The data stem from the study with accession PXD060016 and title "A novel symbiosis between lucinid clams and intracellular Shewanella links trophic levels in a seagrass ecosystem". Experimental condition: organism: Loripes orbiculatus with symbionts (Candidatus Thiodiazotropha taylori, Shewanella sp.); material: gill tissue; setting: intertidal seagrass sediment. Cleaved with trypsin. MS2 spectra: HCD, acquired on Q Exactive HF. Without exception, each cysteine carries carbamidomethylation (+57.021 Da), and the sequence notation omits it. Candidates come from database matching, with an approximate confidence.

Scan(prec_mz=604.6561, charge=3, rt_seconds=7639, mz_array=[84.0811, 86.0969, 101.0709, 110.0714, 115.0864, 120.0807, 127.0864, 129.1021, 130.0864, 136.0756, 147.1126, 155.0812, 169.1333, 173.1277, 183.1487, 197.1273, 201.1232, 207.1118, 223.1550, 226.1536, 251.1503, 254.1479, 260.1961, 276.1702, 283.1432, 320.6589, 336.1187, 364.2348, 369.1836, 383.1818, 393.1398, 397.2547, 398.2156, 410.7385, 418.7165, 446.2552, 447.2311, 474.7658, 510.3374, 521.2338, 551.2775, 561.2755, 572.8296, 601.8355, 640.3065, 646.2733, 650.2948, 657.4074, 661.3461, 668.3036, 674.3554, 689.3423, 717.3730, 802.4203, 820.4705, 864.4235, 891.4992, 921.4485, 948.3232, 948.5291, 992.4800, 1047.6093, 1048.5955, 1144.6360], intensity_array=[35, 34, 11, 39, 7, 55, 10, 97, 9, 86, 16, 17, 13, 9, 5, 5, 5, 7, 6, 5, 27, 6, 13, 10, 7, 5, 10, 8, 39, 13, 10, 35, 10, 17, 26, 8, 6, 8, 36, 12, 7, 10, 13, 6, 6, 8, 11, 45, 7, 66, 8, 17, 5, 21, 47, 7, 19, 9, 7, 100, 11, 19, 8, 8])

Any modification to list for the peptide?
Nope.

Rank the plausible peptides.
FKDGYGPVGAYFLHLK
How sure: 0.99

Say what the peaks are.
948.5291 y8
129.1021 y1-H2O
136.0756 imm. Y
668.3036 b6
120.0807 imm. F
820.4705 y6
657.4074 y5
110.0714 imm. H
510.3374 y4
397.2547 y3
84.0811 imm. K-NH3
86.0969 imm. L/I
251.1503 LH internal
891.4992 y7
410.7385 y6 2+
155.0812 GP internal
147.1126 y1
169.1333 PV-CO internal
572.8296 y10 2+
260.1961 y2
383.1818 b7 2+
992.4800 b10
650.2948 b6-H2O
398.2156 FLH internal
276.1702 b2
127.0864 GP-CO internal
336.1187 DGY internal
393.1398 DGYG internal
130.0864 y1-NH3
921.4485 b9
674.3554 y12-NH3 2+
474.7658 y8 2+
364.2348 LHL internal
446.2552 y7 2+
864.4235 b8
223.1550 LH-CO internal
254.1479 GPV internal
640.3065 a6
197.1273 PV internal